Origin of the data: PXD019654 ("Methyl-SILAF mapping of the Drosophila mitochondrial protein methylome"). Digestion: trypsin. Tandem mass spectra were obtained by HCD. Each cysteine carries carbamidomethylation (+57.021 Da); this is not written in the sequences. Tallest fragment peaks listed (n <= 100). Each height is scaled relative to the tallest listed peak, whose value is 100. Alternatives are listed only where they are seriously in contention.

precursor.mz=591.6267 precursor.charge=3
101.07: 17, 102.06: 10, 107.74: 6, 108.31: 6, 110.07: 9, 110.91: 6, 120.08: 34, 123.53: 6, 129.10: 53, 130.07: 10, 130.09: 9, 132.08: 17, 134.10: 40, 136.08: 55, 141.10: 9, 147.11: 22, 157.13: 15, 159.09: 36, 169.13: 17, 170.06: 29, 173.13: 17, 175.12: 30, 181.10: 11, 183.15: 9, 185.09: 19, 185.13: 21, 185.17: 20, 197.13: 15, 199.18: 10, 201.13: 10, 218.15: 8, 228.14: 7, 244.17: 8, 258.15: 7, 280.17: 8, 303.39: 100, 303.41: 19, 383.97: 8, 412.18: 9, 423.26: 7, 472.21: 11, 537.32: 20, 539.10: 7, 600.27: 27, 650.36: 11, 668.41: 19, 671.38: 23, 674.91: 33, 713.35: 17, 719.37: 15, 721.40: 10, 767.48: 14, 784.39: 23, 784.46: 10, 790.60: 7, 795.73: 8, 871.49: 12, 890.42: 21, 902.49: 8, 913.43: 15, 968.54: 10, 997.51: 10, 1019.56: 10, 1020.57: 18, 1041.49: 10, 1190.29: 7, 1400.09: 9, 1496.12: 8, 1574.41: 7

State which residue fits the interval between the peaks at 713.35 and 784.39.
Delta = 71.04; match: alanine (A) (residue mass 71.04).

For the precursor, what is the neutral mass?
It is 1771.858 Da, since (m/z − 1.00728) × 3 gives that value.

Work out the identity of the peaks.
175.12 → y1
472.21 → y3
600.27 → y4
713.35 → y5
784.39 → y6
913.43 → y7
1041.49 → y8
101.07 → Imm-Q
102.06 → Imm-E
110.07 → Imm-H
136.08 → Imm-Y
159.09 → Imm-W

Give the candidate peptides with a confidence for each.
{"WPVYSVQEAIQCHR": "very strong, 99%"}

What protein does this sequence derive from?
Large ribosomal subunit protein uL1m (mRpL1, Q9VHT5), residues 94 to 107.

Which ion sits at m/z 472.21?
Peak m/z 472.21 -> y3: the last 3 residues (CHR), charge 1+.

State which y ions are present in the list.
y1, y3, y4, y5, y6, y7 and y8.